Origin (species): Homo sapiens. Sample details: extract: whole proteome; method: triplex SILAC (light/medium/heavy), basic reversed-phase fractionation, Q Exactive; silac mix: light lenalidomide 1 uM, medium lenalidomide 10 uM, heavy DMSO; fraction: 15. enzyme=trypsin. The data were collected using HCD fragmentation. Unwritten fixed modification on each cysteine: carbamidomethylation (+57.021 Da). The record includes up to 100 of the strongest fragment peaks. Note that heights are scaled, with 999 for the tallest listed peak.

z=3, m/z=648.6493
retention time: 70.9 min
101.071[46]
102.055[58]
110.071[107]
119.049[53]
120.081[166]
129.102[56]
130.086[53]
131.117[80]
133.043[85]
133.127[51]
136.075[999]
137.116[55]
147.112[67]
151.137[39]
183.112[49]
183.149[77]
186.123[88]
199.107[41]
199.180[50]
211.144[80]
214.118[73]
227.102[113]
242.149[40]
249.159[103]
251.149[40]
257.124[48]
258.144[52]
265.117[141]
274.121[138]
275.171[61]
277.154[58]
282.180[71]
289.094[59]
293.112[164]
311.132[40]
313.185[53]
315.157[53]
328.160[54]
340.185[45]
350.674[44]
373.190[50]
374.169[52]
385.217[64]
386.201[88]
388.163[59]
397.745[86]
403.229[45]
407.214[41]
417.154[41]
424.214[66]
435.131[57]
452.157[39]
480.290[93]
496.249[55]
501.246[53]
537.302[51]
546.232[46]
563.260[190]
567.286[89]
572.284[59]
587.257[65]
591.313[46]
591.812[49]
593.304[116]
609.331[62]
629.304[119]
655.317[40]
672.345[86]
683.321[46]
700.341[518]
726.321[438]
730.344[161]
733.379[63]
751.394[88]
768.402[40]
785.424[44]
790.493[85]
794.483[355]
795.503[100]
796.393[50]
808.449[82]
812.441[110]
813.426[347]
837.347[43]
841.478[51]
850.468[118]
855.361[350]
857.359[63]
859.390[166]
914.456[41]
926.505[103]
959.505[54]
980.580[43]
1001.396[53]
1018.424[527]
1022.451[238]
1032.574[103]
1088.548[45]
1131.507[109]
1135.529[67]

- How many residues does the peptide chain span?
  It has 16 residues.

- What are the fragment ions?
  147.112 is y1, 275.171 is y2, 403.229 is y3, 563.260 is y4, 726.321 is y5, 855.361 is y6, 1018.424 is y7, 1131.507 is y8, 274.121 is b2, 373.190 is b3, 501.246 is b4, 629.304 is b6, 700.341 is b7, 813.426 is b8, 926.505 is b9, 129.102 is y1-H2O, 130.086 is y1-NH3, 258.144 is y2-NH3, 385.217 is y3-H2O, 386.201 is y3-NH3, 546.232 is y4-NH3, 837.347 is y6-H2O, 1001.396 is y7-NH3, 683.321 is b7-NH3, 796.393 is b8-NH3, 672.345 is a7, 249.159 is internal LY-CO, 257.124 is internal QQ, 265.117 is internal YE-CO, 277.154 is internal LY, 289.094 is internal CQ, 293.112 is internal YE, 313.185 is internal GAAL, 328.160 is internal QGAA, 388.163 is internal CVQ, 417.154 is internal CQQ, 452.157 is internal YCQ, 101.071 is immonium Q, 102.055 is immonium E, 133.043 is immonium C(cam), 136.075 is immonium Y

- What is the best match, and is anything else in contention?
  - LCVQGAALLYEYCQQK | 99%

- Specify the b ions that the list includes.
  b2, b3, b4, b6, b7, b8 and b9.

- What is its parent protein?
  L-2-hydroxyglutarate dehydrogenase, mitochondrial (L2HGDH, Q9H9P8), residues 112 to 127.